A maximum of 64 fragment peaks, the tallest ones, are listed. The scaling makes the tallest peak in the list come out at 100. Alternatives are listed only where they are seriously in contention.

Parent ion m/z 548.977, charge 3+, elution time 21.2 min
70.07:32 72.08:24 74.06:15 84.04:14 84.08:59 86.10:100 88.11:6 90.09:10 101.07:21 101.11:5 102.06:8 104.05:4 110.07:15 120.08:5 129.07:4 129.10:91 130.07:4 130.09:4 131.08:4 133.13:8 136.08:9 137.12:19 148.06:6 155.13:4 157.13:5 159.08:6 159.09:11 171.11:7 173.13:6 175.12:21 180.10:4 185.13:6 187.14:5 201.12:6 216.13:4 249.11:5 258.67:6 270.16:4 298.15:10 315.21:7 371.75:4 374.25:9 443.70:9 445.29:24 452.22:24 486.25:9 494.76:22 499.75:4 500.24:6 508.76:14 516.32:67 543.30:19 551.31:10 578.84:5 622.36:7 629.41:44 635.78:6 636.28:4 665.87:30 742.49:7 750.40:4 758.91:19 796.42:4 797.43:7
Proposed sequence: KWSSKGNDIIAAAKR (prob. 99%)
Modifications: none
Theoretical neutral mass: 1643.9107 Da
Matched intensity: 56%
Cleavages seen: 10 of 14
Taxon: Homo sapiens
Precursor neutral mass: 1643.909 Da
Residues whose order the peaks leave open: K5-D8, A13-K14
Peak annotations: 175.12 y_1, 374.25 y_3, 445.29 y_4, 516.32 y_5, 258.67 y_5++, 629.41 y_6, 315.21 y_6++, 742.49 y_7, 371.75 y_7++, 578.84 y_11++, 622.36 y_12++, 665.87 y_13++, 758.91 y_14++, 452.22 b_8++, 508.76 b_9++, 750.40 y_14-NH3++, 298.15 b_2-NH3, 443.70 b_8-NH3++, 499.75 b_9-H2O++, 500.24 b_9-NH3++, 101.11 a_1, 543.30 parent-NH3+++, 157.13 IA-CO internal, 185.13 IA internal, 216.13 SK internal, 84.08 imm. K-NH3, 86.10 imm. L/I, 159.09 imm. W

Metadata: Species of origin: Homo sapiens. Conditions of this sample: strain: U2OS; material: cells; method: SILAC labelling, Q Exactive. For these spectra the fragmentation method was HCD.